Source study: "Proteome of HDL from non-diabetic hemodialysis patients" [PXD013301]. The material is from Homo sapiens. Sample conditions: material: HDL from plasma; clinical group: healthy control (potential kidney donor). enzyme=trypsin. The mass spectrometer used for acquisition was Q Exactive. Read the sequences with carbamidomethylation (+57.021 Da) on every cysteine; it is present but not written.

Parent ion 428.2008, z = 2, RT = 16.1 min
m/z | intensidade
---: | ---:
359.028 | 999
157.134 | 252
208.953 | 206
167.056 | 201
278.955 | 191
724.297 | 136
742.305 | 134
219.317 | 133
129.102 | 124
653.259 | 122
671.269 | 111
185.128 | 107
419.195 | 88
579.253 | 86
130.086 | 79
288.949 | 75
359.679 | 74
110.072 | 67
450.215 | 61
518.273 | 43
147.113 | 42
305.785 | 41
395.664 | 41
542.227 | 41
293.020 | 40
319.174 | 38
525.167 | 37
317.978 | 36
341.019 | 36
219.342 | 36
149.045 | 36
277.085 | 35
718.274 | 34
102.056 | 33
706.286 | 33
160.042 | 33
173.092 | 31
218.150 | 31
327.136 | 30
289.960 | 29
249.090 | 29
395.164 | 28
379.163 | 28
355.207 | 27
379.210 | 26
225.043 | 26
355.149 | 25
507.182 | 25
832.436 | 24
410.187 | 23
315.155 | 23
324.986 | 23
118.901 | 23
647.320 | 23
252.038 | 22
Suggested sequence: LAEYHAK with an aluminium ion in place of three protons (+23.958 Da) (unlocalised)
Conf.: 0.90
Other contenders: n/a
Precursor neutral mass: 854.387 Da
Annotated peaks:
147.113 y(1)+ +K
218.150 y(2)+ +A
355.207 y(3)+ +H
518.273 y(4)+ +Y
671.269 y(5)+ +E[+23.9581]
742.305 y(6)+ +A
185.128 b(2)+ +LA
355.149 b(6)++
129.102 y(1)-H2O+
130.086 y(1)-NH3+
653.259 y(5)-H2O+
327.136 y(5)-H2O++
724.297 y(6)-H2O+
157.134 a(2)+
419.195 prec-H2O++
525.167 int(AE[+23.9581]YH)
110.072 H immonium